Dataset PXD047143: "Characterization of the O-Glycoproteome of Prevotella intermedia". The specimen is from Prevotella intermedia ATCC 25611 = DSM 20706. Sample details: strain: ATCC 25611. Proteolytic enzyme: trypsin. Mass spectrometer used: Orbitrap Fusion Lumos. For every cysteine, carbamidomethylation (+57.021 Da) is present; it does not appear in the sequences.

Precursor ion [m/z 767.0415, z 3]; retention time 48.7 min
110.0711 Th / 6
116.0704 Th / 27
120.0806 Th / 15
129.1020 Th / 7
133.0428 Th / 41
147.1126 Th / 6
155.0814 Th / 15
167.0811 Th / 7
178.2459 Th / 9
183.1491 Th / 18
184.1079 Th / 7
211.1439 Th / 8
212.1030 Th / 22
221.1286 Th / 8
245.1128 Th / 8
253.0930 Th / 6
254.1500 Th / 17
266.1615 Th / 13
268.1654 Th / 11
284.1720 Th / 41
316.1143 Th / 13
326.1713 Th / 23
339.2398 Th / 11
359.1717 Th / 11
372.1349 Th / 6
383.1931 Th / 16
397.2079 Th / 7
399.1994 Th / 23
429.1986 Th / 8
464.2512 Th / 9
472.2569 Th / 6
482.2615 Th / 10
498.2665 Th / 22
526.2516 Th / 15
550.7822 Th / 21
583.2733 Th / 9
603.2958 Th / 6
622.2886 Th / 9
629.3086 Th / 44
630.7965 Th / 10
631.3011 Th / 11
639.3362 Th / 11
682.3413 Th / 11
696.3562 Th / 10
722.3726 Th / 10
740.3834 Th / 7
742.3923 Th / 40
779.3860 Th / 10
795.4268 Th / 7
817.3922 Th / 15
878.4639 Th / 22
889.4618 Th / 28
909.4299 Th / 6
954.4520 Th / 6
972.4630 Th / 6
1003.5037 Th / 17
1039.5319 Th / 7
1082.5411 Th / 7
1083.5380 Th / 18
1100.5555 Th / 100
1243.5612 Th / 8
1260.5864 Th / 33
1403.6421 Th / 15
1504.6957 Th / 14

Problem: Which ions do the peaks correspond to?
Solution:
| m/z | ion |
|---|---|
| 147.1126 | y1 |
| 284.1720 | y2 |
| 399.1994 | y3 |
| 498.2665 | y4 |
| 629.3086 | y5 |
| 742.3923 | y6 |
| 889.4618 | y7 |
| 1003.5037 | y8 |
| 1100.5555 | y9 |
| 550.7822 | y9++ |
| 1260.5864 | y10 |
| 630.7965 | y10++ |
| 1403.6421 | y11 |
| 1504.6957 | y12 |
| 909.4299 | y15++ |
| 254.1500 | b3 |
| 482.2615 | b5 |
| 682.3413 | b7 |
| 795.4268 | b8 |
| 1039.5319 | b10 |
| 266.1615 | y2-H2O |
| 1082.5411 | y9-H2O |
| 1083.5380 | y9-NH3 |
| 1243.5612 | y10-NH3 |
| 622.2886 | y10-NH3++ |
| 464.2512 | b5-H2O |
| 878.4639 | b9-H2O |
| 129.1020 | a2 |
| 155.0814 | GP internal |
| 183.1491 | PL-CO internal |
| 184.1079 | PN-CO internal |
| 211.1439 | PL internal |
| 212.1030 | PN internal |
| 245.1128 | TE(+14.02) internal |
| 253.0930 | DH internal |
| 268.1654 | GPL internal |
| 316.1143 | DAE internal |
| 326.1713 | PLD internal |
| 359.1717 | PNF internal |
| 372.1349 | CPN internal |
| 383.1931 | GPLD internal |
| 397.2079 | PLDA internal |
| 429.1986 | LDAE internal |
| 472.2569 | PNFL internal |
| 526.2516 | PLDAE internal |
| 603.2958 | PNFLM internal |
| 639.3362 | PLDAEL internal |
| 110.0711 | immonium H |
| 120.0806 | immonium F |
| 133.0428 | immonium C(cam) |
| 631.3011 | y10++ isotope |

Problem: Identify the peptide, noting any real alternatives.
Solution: VGPLDAELTE(+14.02)CPNFLMVDHK (90%)